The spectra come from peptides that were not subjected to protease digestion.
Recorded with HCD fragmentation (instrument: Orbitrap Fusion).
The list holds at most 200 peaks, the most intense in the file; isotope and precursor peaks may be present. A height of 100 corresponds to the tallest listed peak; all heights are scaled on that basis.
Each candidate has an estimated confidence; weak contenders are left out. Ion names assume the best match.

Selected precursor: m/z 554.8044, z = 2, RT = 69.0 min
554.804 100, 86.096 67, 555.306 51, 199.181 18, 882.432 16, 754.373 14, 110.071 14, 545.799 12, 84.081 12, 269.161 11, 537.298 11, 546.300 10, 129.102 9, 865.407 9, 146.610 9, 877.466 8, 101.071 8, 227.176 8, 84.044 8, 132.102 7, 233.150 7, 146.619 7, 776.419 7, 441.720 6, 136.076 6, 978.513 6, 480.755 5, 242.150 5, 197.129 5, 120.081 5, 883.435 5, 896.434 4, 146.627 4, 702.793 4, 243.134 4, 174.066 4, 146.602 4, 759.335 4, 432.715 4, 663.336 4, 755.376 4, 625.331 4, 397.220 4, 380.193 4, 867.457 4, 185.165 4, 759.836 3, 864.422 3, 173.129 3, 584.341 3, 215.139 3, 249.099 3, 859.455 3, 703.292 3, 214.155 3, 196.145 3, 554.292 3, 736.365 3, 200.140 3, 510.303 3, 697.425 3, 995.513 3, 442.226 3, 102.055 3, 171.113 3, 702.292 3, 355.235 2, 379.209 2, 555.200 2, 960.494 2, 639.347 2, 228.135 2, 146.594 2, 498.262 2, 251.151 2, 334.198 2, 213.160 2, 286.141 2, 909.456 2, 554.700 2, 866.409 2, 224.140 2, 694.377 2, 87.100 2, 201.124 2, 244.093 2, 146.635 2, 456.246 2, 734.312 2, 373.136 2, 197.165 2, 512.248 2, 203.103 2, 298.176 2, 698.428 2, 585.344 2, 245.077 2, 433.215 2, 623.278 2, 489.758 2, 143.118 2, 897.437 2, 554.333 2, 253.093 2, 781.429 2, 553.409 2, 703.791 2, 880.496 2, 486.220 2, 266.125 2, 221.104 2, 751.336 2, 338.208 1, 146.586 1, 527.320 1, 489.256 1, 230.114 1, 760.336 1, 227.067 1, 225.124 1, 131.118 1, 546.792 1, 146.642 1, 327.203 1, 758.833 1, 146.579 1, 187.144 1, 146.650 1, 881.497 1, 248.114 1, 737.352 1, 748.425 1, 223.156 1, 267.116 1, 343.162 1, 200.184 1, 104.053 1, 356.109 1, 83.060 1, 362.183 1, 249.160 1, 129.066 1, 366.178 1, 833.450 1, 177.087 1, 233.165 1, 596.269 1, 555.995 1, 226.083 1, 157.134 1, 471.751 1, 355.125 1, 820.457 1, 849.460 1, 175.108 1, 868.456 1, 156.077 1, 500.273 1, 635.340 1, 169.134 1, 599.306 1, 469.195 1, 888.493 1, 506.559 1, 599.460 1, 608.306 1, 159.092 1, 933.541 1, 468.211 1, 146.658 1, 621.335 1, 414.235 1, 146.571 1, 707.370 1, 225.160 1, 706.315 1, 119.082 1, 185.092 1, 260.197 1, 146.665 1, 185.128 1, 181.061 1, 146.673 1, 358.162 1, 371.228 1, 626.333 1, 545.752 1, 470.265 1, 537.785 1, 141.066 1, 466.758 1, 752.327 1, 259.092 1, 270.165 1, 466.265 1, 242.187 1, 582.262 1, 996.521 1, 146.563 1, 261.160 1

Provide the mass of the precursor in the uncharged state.
1107.594 Da, i.e. (m/z − 1.00728) × 2.

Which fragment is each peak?
132.102,y1
269.161,y2
397.220,y3
510.303,y4
639.347,y5
754.373,y6
882.432,y7
441.720,y7^2+
995.513,y8
498.262,y8^2+
227.176,b2
355.235,b3
470.265,b4
599.306,b5
489.256,b8^2+
251.151,y2-18
379.209,y3-18
380.193,y3-17
621.335,y5-18
736.365,y6-18
737.352,y6-17
864.422,y7-18
865.407,y7-17
432.715,y7-18^2+
338.208,b3-17
694.377,b6-18
199.181,a2
545.799,p-18^2+
554.804,p^2+
214.155,int(LQ-28)
215.139,int(EL-28)
225.124,int(EL-18)
227.067,int(DE-18)
242.150,int(LQ)
243.134,int(EL)
244.093,int(QD)
245.077,int(DE)
266.125,int(QH)
355.125,int(QDE-18)
358.162,int(DEL)
373.136,int(QDE)
486.220,int(LQDE)
84.044,Imm-E-18
86.096,Imm-L/I
101.071,Imm-Q
102.055,Imm-E
110.071,Imm-H
87.100,Imm-L/I iso1
200.184,a2 iso1
270.165,y2 iso1
433.215,y7-18^2+ iso1
442.226,y7^2+ iso1
489.758,b8^2+ iso1
546.300,p-18^2+ iso1
555.306,p^2+ iso1
755.376,y6 iso1
866.409,y7-17 iso1
883.435,y7 iso1
996.521,y8 iso1

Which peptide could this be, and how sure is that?
LLQDELQHL
Posterior probability: 0.98

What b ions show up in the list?
b2, b3, b4, b5 and b8.

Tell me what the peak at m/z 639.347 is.
Identity of m/z 639.347: y5 - the last 5 residues (ELQHL), charge 1+.